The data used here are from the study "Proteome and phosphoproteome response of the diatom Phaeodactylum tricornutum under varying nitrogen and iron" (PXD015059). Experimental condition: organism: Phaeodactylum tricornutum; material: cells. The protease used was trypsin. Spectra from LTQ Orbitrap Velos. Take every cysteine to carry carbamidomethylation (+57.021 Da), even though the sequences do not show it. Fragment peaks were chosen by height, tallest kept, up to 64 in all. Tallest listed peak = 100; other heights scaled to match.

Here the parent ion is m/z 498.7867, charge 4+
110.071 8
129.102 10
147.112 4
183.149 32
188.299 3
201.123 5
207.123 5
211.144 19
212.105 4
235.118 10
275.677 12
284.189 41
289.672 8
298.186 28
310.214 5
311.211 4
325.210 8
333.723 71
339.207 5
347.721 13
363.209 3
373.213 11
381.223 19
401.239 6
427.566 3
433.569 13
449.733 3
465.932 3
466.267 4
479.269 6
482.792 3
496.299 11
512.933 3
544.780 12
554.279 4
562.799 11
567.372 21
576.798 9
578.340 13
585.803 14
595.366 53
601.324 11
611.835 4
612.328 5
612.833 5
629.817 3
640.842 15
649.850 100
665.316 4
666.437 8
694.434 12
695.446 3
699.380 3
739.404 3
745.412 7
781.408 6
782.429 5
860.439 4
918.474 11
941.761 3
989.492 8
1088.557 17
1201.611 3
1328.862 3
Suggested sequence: KRPNVVPIVEDARHPHK
Assignment confidence: 99%
Elemental formula: C88H146N30O23; Monoisotopic mass: 1991.1177 Da; Error: -0.0 ppm; Bond coverage: 10 of 16; Order not shown by the fragments: K1-N4, A12-H14, P15-H16
Annotated peaks:
110.071 8 imm(H)
129.102 10 y(1)-H2O
147.112 4 y(1)
183.149 32 int. PI-CO
188.299 3 n/a
201.123 5 n/a
207.123 5 int. HP-CO
211.144 19 int. PI
212.105 4 n/a
235.118 10 int. HP
275.677 12 n/a
284.189 41 n/a
289.672 8 b(5)-NH3^2+
298.186 28 b(5)^2+
310.214 5 int. VPI
311.211 4 n/a
325.210 8 n/a
333.723 71 n/a
339.207 5 b(6)-NH3^2+
347.721 13 b(6)^2+
363.209 3 n/a
373.213 11 y(6)^2+
381.223 19 y(3)
401.239 6 n/a
427.566 3 n/a
433.569 13 y(11)^3+
449.733 3 n/a
465.932 3 n/a
466.267 4 n/a
479.269 6 b(4)-NH3
482.792 3 n/a
496.299 11 b(4)
512.933 3 n/a
544.780 12 y(9)^2+
554.279 4 int. PIVED
562.799 11 n/a
567.372 21 a(5)
576.798 9 n/a
578.340 13 b(5)-NH3
585.803 14 n/a
595.366 53 b(5)
601.324 11 y(10)^2+
611.835 4 n/a
612.328 5 n/a
612.833 5 n/a
629.817 3 n/a
640.842 15 y(11)-H2O^2+
649.850 100 y(11)^2+
665.316 4 n/a
666.437 8 a(6)
694.434 12 b(6)
695.446 3 n/a
699.380 3 y(12)^2+
739.404 3 n/a
745.412 7 y(6)
781.408 6 n/a
782.429 5 n/a
860.439 4 y(7)
918.474 11 n/a
941.761 3 n/a
989.492 8 y(8)
1088.557 17 y(9)
1201.611 3 n/a
1328.862 3 n/a